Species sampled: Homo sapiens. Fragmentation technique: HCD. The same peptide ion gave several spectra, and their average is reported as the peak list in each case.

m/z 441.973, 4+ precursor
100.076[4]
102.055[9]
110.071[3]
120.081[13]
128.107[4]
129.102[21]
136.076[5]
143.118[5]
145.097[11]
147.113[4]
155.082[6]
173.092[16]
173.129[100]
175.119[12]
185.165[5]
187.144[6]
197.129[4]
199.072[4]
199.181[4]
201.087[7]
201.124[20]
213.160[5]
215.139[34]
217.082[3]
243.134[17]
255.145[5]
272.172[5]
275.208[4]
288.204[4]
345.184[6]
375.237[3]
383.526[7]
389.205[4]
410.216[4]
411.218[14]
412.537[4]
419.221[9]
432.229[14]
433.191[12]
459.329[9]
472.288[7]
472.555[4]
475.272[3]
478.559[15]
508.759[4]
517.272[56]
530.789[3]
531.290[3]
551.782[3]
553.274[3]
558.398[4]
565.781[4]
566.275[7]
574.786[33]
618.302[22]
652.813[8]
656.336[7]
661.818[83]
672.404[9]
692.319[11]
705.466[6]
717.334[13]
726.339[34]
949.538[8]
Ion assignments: immonium E at 102.055 | immonium Y at 136.076 | a2 at 173.129 | y1 at 175.119 | int(ES-H2O) at 199.072 | b2 at 201.124 | int(LE-CO) at 215.139 | int(ES) at 217.082 | int(LE) at 243.134 | y2-NH3 at 255.145 | y2 at 272.172 | y8³⁺ at 345.184 | y9³⁺ at 383.526 | y10³⁺ at 412.537 | y8-NH3²⁺ at 508.759 | y8²⁺ at 517.272 | y9-H2O²⁺ at 565.781 | y9-NH3²⁺ at 566.275 | y9²⁺ at 574.786 | y10²⁺ at 618.302 | y11-H2O²⁺ at 652.813 | y11²⁺ at 661.818 | y5 at 692.319 | y12-H2O²⁺ at 717.334 | y12²⁺ at 726.339
Match: SLLESSDGKRPC[Carbamidomethyl]YPR 0.99
Monoisotopic mass: 1763.8625 Da
Share of listed intensity explained: 65%
Source protein: Keratin, type I cytoskeletal 39 (KRT39, Q6A163)
Organism: Homo sapiens